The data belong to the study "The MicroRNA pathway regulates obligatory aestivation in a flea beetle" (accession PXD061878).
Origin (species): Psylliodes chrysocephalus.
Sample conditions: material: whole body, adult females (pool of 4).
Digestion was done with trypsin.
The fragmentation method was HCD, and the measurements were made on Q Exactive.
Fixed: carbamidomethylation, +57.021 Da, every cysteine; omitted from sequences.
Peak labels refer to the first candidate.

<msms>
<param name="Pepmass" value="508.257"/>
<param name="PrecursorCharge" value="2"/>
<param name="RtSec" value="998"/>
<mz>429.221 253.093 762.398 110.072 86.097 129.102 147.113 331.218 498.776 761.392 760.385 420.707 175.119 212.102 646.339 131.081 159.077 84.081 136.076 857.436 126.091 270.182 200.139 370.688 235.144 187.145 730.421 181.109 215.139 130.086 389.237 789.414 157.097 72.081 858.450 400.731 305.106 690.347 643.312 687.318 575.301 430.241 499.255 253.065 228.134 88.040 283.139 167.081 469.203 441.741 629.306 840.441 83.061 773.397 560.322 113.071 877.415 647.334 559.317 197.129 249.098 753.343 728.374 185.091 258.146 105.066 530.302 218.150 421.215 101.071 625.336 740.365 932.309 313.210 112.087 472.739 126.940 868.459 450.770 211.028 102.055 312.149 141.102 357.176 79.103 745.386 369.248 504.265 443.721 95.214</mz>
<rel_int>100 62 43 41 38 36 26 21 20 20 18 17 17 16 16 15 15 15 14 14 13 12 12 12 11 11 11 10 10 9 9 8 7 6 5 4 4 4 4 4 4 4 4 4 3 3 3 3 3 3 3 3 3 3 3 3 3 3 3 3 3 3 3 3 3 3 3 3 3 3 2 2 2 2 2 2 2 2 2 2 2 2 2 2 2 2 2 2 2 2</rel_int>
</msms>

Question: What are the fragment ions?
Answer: 147.113 y1 +K, 389.237 y3 +LE, 504.265 y4 +D, 575.301 y5 +A, 646.339 y6 +A, 760.385 y7 +N, 857.436 y8 +P, 429.221 y8++, 472.739 y9++ +S, 159.077 b2 +AS, 740.365 b8, 129.102 y1-H2O, 130.086 y1-NH3, 258.146 y2-H2O, 629.306 y6-NH3, 420.707 y8-NH3++, 131.081 a2, 228.134 a3, 499.255 parent-H2O++, 283.139 internal PNA, 469.203 internal PNAAD, 84.081 imm. K-NH3, 86.097 imm. L/I, 88.040 imm. D, 102.055 imm. E

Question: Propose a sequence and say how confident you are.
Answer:
1. ASPNAADLEK, probability 99%

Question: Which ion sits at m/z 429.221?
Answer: The ion at m/z 429.221 is y8++, corresponding to the last 8 residues (PNAADLEK), charge 2+.

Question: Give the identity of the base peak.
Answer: It is y8++ at m/z 429.221: the last 8 residues (PNAADLEK), charge 2+.